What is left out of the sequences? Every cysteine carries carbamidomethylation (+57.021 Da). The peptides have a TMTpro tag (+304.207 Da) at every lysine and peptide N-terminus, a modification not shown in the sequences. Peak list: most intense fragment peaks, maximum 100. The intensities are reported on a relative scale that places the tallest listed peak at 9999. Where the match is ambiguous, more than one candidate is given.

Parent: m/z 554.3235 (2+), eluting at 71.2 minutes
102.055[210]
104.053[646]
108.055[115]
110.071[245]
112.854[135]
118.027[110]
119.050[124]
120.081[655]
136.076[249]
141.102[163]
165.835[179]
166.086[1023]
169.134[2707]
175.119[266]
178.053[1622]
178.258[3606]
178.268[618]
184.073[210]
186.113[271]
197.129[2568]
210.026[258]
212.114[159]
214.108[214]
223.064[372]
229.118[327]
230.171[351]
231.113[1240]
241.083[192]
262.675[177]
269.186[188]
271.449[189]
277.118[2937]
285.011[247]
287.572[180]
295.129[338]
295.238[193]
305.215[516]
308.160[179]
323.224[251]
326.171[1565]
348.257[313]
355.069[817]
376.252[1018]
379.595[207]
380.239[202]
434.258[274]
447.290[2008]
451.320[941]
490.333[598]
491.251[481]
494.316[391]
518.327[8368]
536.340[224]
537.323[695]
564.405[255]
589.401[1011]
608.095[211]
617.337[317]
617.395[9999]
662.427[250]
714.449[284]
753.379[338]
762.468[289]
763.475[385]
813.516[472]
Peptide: AAAVPVEF (0.99)
Modifications: only the fixed ones | Matched intensity: 67% | Source protein: Isocitrate dehydrogenase [NAD] subunit, mitochondrial (Idh3b, Q91VA7) | Measured neutral mass: 1106.632 Da | Termini: one end was not made by the enzyme | Order not fixed by the main ion series: none
Peak labels: 102.055: immonium E, 120.081: immonium F, 166.086: y1, 169.134: int(VP-CO), 197.129: int(VP), 229.118: int(VE), 277.118: y2-H2O, 295.129: y2, 305.215: intact tag, 308.160: int(PVE-H2O), 326.171: int(PVE), 348.257: a1, 376.252: b1, 447.290: b2, 490.333: a3, 491.251: y4, 518.327: b3, 589.401: a4, 617.395: b4, 714.449: b5, 813.516: b6

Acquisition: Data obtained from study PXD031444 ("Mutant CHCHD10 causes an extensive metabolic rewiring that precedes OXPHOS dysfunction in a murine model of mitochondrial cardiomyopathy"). Sample origin: Mus musculus. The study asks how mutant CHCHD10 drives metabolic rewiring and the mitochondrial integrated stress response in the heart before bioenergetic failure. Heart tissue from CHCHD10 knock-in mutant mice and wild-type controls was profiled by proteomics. Protein digestion was performed with trypsin. How were the spectra acquired? On Orbitrap Fusion Lumos, using HCD.